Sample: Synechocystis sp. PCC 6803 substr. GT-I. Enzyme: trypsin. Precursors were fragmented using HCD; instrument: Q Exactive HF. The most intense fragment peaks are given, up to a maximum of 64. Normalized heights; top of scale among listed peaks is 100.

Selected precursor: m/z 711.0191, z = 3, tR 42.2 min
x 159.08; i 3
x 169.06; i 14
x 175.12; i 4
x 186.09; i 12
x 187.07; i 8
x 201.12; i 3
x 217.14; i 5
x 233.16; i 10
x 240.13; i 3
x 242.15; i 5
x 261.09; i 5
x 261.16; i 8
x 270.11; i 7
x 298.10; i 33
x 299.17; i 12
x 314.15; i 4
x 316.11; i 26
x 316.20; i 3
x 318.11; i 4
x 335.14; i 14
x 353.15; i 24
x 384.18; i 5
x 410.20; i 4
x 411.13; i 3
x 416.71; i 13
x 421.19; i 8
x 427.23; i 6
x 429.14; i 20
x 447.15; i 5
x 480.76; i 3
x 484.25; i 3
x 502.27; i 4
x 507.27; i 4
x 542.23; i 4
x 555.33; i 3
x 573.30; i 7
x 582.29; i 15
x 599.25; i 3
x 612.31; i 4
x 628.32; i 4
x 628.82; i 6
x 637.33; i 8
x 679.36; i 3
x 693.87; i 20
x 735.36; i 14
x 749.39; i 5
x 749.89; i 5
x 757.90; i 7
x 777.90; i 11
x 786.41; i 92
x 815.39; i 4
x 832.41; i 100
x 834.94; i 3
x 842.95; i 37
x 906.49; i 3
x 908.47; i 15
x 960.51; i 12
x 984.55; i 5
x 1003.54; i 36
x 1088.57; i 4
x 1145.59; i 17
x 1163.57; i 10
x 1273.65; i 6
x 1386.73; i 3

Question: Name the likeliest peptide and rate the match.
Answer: EGEMLGQLQGQKPPMFNAR [very high]

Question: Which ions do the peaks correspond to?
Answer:
y7: 832.41
y14 2+: 786.41
y15 2+: 842.95
b3-H2O: 298.10
b3: 316.11
y12 2+: 693.87
b4-H2O: 429.14
y10: 1145.59
y16 2+: 908.47
y6: 735.36
b2-H2O: 169.06
y7 2+: 416.71
internal-GQ: 186.09
y8: 960.51
internal-LGQ: 299.17
y14-NH3 2+: 777.90
y11 2+: 637.33
b2: 187.07
y10 2+: 573.30
y13 2+: 757.90
internal-GQLQ: 427.23
y11-NH3 2+: 628.82
y11: 1273.65
internal-QL: 242.15
y13-NH3 2+ M+1: 749.89
internal-EM: 261.09
b4: 447.15
y13-NH3 2+: 749.39
b5-H2O: 542.23
y1: 175.12
y4: 507.27
internal-QGQ: 314.15
y9: 1088.57
y7-NH3: 815.39
internal-GEM: 318.11
y8 2+: 480.76
a2: 159.08
b6-H2O: 599.25
y12: 1386.73

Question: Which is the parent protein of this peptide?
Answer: WD repeat-containing protein slr1409 (slr1409, P73594), residues 79 to 97.